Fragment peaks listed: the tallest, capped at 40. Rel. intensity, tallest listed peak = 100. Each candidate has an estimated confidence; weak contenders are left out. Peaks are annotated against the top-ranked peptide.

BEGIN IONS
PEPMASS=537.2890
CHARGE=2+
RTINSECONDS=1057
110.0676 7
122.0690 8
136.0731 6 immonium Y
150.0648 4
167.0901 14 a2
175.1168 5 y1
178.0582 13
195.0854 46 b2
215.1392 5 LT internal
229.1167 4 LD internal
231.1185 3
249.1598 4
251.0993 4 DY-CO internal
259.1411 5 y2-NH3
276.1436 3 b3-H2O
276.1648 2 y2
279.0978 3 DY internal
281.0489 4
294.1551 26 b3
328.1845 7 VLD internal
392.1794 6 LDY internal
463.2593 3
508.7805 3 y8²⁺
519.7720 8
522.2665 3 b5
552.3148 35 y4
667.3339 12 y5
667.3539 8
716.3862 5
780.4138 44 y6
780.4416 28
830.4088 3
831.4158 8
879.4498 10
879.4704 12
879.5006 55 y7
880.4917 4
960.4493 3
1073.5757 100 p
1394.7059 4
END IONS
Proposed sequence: GHVLDYLTR
Match confidence: high
Molecular formula: C48H76N14O14 | Precursor mass error: -2.9 ppm | Bond coverage: 7 of 8 | Precursor neutral mass: 1072.563 Da | Order taken from the database: Y6-L7

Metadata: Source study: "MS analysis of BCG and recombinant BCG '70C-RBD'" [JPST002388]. Experimental condition: organism: Mycobacterium bovis BCG; medium: Sauton medium; extract: SDS-PAGE gel band, in-gel trypsin digest. The protease here was trypsin. Acquisition was done on TripleTOF 5600.